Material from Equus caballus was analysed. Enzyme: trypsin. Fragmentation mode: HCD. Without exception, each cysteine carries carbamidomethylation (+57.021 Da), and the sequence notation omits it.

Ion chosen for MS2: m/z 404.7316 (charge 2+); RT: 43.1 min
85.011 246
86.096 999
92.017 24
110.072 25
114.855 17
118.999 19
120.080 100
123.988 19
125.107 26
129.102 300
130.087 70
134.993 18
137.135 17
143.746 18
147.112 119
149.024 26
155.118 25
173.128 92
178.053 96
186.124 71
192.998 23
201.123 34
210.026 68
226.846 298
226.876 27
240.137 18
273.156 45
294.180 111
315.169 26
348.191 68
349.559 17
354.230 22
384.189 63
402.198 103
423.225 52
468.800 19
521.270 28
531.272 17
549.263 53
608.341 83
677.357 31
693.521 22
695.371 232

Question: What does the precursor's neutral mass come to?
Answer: That works out to 807.449 Da: (m/z − 1.00728) × 2.

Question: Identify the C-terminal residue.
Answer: K = lysine.

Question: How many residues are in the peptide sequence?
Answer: Residue count: 7.

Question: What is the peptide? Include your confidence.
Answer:
1. LSGKEFK, confident, 98%

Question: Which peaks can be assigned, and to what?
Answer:
* 147.112 = y1 +K
* 294.180 = y2 +F
* 423.225 = y3 +E
* 608.341 = y5 +GK
* 695.371 = y6 +S
* 348.191 = y6++
* 201.123 = b2 +LS
* 129.102 = y1-H2O
* 130.087 = y1-NH3
* 677.357 = y6-H2O
* 240.137 = b3-H2O
* 173.128 = a2
* 186.124 = int GK
* 273.156 = int SGK
* 402.198 = int SGKE
* 86.096 = imm L/I
* 120.080 = imm F